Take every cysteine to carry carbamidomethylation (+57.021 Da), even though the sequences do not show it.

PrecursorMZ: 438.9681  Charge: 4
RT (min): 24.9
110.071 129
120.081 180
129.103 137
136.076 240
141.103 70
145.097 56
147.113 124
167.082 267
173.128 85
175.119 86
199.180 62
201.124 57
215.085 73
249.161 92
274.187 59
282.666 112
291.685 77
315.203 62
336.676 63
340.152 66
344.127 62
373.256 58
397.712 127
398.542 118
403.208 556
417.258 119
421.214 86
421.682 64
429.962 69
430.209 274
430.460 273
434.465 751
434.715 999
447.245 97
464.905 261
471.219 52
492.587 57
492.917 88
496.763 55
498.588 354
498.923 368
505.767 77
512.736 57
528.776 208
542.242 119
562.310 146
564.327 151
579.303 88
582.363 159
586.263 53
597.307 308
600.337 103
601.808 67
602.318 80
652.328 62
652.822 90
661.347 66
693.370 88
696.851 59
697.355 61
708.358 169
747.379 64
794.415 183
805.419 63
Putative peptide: QMTAQHYVTEFNKR [99%]
PTMs: none
Elemental formula: C76H117N23O23S
Bond coverage: 10 of 13
Peaks accounted for:
110.071 129 (imm. H)
120.081 180 (imm. F)
129.103 137 (?)
136.076 240 (imm. Y)
141.103 70 (?)
145.097 56 (?)
147.113 124 (?)
167.082 267 (?)
173.128 85 (internal VT-CO)
175.119 86 (y1)
199.180 62 (?)
201.124 57 (internal VT)
215.085 73 (?)
249.161 92 (?)
274.187 59 (?)
282.666 112 (y4++)
291.685 77 (?)
315.203 62 (?)
336.676 63 (?)
340.152 66 (b6-H2O++)
344.127 62 (b3-NH3)
373.256 58 (?)
397.712 127 (y6++)
398.542 118 (y9+++)
403.208 556 (?)
417.258 119 (y3)
421.214 86 (?)
421.682 64 (b7-H2O++)
429.962 69 (?)
430.209 274 (?)
430.460 273 (?)
434.465 751 (parent-H2O++++)
434.715 999 (parent-NH3++++)
447.245 97 (y7++)
464.905 261 (y11+++)
471.219 52 (b8-H2O++)
492.587 57 (?)
492.917 88 (?)
496.763 55 (?)
498.588 354 (y12+++)
498.923 368 (y12+++ iso1)
505.767 77 (?)
512.736 57 (?)
528.776 208 (y8++)
542.242 119 (b5-H2O)
562.310 146 (?)
564.327 151 (y4)
579.303 88 (?)
582.363 159 (?)
586.263 53 (b10-H2O++)
597.307 308 (y9++)
600.337 103 (?)
601.808 67 (?)
602.318 80 (?)
652.328 62 (y10-H2O++)
652.822 90 (y10-NH3++)
661.347 66 (?)
693.370 88 (y5)
696.851 59 (y11++)
697.355 61 (y11++ iso1)
708.358 169 (?)
747.379 64 (y12++)
794.415 183 (y6)
805.419 63 (?)

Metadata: Ion dissociation was performed by HCD. Sample: chemically synthesised peptides.